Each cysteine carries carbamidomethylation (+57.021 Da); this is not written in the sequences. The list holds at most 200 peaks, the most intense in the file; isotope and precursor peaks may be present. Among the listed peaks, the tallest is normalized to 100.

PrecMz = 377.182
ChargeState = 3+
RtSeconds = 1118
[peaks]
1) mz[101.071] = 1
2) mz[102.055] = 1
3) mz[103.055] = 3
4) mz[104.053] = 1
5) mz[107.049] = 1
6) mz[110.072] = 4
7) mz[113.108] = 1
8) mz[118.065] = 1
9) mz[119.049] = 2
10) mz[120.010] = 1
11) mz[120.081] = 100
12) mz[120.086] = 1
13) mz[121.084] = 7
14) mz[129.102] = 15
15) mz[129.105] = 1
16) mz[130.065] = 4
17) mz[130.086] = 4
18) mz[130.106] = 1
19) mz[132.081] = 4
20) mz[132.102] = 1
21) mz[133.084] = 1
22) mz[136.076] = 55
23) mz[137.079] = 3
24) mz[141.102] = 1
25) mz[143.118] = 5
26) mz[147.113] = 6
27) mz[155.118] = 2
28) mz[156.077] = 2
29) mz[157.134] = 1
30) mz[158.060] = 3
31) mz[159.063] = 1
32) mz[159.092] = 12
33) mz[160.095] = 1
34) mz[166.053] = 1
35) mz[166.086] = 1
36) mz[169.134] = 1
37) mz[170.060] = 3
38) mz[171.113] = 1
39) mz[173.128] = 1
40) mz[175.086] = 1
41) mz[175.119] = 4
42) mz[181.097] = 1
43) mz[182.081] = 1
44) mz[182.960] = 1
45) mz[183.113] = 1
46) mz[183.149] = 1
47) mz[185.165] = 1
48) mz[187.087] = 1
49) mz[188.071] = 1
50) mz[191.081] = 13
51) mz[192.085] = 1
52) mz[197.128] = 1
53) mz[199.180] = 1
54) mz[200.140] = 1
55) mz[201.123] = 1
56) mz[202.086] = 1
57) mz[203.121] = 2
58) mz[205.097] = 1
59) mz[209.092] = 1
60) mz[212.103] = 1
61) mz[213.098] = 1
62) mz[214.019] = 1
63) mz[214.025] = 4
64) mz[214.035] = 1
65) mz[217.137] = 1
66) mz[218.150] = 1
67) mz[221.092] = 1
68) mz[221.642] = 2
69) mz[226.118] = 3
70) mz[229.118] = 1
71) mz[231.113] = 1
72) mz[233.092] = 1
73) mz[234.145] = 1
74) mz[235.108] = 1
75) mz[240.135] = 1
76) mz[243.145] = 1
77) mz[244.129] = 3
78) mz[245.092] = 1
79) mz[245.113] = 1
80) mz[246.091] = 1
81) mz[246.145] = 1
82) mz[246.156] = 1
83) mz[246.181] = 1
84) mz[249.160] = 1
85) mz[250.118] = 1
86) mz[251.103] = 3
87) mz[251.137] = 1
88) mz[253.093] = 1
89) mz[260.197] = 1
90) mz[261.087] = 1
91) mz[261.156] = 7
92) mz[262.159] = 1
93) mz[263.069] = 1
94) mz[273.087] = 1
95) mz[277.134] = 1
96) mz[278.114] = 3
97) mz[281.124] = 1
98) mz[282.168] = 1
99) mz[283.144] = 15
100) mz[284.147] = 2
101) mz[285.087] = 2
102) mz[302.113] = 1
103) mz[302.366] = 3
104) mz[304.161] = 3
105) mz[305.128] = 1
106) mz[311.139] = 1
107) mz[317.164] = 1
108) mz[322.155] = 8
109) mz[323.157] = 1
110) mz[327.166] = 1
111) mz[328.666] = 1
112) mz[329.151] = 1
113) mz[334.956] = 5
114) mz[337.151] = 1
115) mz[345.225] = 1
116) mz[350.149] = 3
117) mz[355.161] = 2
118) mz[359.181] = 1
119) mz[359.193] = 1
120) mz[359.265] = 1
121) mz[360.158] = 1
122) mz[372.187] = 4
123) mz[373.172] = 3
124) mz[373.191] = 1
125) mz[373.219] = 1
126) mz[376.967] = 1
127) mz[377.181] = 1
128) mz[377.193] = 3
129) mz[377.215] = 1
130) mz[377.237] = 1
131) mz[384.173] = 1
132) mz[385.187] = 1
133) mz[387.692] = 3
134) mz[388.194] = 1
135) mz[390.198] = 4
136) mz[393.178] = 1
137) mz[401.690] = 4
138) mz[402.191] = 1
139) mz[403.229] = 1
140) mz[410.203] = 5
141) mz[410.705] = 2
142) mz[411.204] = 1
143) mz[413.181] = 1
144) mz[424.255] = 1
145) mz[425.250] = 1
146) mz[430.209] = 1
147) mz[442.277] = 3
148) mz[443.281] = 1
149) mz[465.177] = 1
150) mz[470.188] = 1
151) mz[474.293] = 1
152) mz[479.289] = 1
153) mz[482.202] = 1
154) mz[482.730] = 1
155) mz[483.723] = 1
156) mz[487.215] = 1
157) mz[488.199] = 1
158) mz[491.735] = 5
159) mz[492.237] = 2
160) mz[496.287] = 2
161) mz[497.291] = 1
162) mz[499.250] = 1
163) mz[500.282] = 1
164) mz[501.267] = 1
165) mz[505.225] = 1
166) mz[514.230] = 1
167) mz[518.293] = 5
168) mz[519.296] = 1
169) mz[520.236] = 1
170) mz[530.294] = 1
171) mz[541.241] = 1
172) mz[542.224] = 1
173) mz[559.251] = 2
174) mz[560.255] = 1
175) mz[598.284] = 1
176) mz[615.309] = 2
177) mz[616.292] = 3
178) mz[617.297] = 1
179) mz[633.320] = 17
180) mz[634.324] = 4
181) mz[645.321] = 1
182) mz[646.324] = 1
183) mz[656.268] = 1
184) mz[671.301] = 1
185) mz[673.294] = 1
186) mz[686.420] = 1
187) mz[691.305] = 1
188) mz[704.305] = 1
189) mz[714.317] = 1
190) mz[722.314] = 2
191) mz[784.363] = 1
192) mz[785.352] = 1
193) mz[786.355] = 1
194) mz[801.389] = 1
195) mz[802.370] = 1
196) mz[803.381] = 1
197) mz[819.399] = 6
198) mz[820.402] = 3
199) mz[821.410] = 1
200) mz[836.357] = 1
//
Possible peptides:
- FYWDKENK	almost certain
Calculated monoisotopic mass: 1128.5240 Da
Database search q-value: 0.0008
Precursor neutral mass: 1128.524 Da
Order taken from the database: none
Annotated peaks:
102.055,imm(E)
120.081,imm(F)
121.084,imm(F) isotope
129.102,y1-H2O
130.086,y1-NH3
136.076,imm(Y)
137.079,imm(Y) isotope
147.113,y1
159.092,imm(W)
160.095,imm(W) isotope
187.087,y3-NH3 2+
243.145,y2-H2O
244.129,y2-NH3
251.137,y4-NH3 2+
261.156,y2
262.159,y2 isotope
283.144,a2
284.147,a2 isotope
302.113,internal-WD
311.139,b2
317.164,y5 2+
322.155,internal-YW-CO
323.157,internal-YW-CO isotope
350.149,internal-YW
372.187,y3-H2O
373.172,y3-NH3
373.191,y3-H2O isotope
377.181,parent 3+
390.198,y3
401.690,y6-NH3 2+
402.191,y6-NH3 2+ isotope
410.203,y6 2+
410.705,y6 2+ isotope
411.204,y6 2+ 2nd isotope
430.209,internal-WDK
465.177,internal-YWD
482.730,y7-H2O 2+
487.215,internal-DKEN
491.735,y7 2+
492.237,y7 2+ isotope
500.282,y4-H2O
501.267,y4-NH3
518.293,y4
519.296,y4 isotope
559.251,internal-WDKE
560.255,internal-WDKE isotope
615.309,y5-H2O
616.292,y5-NH3
617.297,y5-NH3 isotope
633.320,y5
634.324,y5 isotope
801.389,y6-H2O
802.370,y6-NH3
819.399,y6
820.402,y6 isotope
821.410,y6 2nd isotope

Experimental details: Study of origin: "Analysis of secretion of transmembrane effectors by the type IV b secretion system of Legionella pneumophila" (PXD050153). Sample organism: Legionella pneumophila. Proteolytic enzyme: trypsin. Spectra were recorded on Q Exactive using HCD fragmentation.